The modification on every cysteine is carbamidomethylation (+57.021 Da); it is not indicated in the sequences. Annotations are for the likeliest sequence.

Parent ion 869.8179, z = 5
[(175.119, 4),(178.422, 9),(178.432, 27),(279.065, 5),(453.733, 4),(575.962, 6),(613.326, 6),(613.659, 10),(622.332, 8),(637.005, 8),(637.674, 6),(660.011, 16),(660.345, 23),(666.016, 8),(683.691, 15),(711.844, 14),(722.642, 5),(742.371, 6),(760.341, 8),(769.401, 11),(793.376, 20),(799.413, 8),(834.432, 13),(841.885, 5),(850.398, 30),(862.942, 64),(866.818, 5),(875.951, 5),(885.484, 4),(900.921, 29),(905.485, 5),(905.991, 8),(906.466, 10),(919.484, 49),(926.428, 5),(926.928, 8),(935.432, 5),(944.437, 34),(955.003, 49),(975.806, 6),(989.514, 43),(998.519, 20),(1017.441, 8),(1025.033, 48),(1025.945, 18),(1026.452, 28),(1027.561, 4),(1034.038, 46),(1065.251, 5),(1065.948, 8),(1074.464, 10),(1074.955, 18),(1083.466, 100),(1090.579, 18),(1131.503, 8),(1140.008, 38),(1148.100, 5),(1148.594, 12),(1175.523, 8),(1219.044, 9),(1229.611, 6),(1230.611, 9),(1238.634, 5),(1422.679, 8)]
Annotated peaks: 175.12 is y1 | 622.33 is y5 | 769.40 is y6 | 906.47 is y7 | 453.73 is y7^2 | 1422.68 is y12 | 711.84 is y12^2 | 793.38 is y13^2 | 850.40 is y14^2 | 900.92 is y15^2 | 944.44 is y16^2 | 1025.95 is y17^2 | 1083.47 is y18^2 | 722.64 is y18^3 | 1140.01 is y19^2 | 760.34 is y19^3 | 1175.52 is y20^2 | 1219.04 is y21^2 | 742.37 is b13^2 | 834.43 is b15^2 | 862.94 is b16^2 | 919.48 is b17^2 | 613.33 is b17^3 | 955.00 is b18^2 | 637.01 is b18^3 | 998.52 is b19^2 | 666.02 is b19^3 | 1034.04 is b20^2 | 1090.58 is b21^2 | 1148.10 is b22^2 | 1229.61 is b23^2 | 841.89 is y14-NH3^2 | 935.43 is y16-H2O^2 | 1017.44 is y17-NH3^2 | 1074.46 is y18-H2O^2 | 1074.96 is y18-NH3^2 | 1131.50 is y19-NH3^2 | 989.51 is b19-H2O^2 | 1025.03 is b20-H2O^2 | 279.07 is internal-DM[Dioxidation] | 613.66 is b17^3+i | 1026.45 is y17^2+i | 1148.59 is b22^2+i
Matches:
#1 VQGVEFSHRLNTDIAGLASAIDM[Dioxidation]STNYNSDSLHFSNVFR (confidence 90%)
Formula: C187H286N54O64S; Error: +0.6 ppm; Intensity explained: 82%; Protein match: Apolipoprotein B-100 (APOB, P04114); Protein positions: 1859-1897

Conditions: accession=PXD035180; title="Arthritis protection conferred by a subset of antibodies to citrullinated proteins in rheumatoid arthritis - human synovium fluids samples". Taxon: Homo sapiens. Conditions of this sample: material: synovial fluid, immunoprecipitated; clinical group: rheumatoid arthritis. Cleavage enzyme: trypsin. Tandem mass spectra were obtained on Orbitrap Fusion Lumos by means of HCD fragmentation.